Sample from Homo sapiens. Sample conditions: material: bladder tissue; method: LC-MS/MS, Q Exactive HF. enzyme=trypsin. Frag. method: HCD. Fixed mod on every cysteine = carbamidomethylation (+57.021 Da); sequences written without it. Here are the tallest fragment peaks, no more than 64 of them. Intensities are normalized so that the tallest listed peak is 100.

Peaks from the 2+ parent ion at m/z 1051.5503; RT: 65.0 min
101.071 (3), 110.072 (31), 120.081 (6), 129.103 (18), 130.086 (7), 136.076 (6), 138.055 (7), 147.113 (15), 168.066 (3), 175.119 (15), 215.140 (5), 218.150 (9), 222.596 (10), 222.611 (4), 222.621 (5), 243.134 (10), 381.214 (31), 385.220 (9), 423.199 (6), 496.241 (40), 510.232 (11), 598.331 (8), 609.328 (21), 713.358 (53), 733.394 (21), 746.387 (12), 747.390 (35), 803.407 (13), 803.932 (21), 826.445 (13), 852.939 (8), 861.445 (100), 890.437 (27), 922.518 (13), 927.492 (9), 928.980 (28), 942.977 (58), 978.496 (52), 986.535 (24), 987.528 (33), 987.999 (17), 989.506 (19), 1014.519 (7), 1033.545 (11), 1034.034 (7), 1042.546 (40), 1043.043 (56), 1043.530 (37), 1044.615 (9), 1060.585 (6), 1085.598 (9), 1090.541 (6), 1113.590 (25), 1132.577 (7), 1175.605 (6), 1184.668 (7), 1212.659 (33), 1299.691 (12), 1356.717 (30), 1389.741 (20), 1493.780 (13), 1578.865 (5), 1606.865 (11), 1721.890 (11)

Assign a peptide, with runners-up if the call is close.
RVENVDLTSVVSGHLDYAK (confidence 0.99)

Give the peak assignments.
861.445 [b16^2]; 942.977 [b17^2]; 1043.043 [prec-17^2]; 713.358 [b6]; 978.496 [b18^2]; 496.241 [y4]; 1042.546 [prec-18^2]; 747.390 [b14^2]; 1212.659 [b11]; 110.072 [H immonium]; 381.214 [y3]; 1356.717 [b13]; 890.437 [y8]; 1113.590 [b10]; 803.932 [b15^2]; 609.328 [y5]; 1389.741 [y13]; 989.506 [y9]; 129.103 [y1-18]; 147.113 [y1]; 1493.780 [b14]; 826.445 [b7]; 803.407 [y7]; 1299.691 [b12]; 746.387 [y6]; 1721.890 [b16]; 1606.865 [b15]; 927.492 [b8]; 385.220 [b3]; 1085.598 [a10]; 218.150 [y2]; 852.939 [b16-17^2]; 598.331 [b5]; 1184.668 [a11]; 1014.519 [b9]; 130.086 [y1-17]; 423.199 [int(GHLD)]; 1175.605 [y11]; 136.076 [Y immonium]; 215.140 [int(LT)]; 1578.865 [a15]

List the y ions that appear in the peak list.
y1, y2, y3, y4, y5, y6, y7, y8, y9, y11 and y13.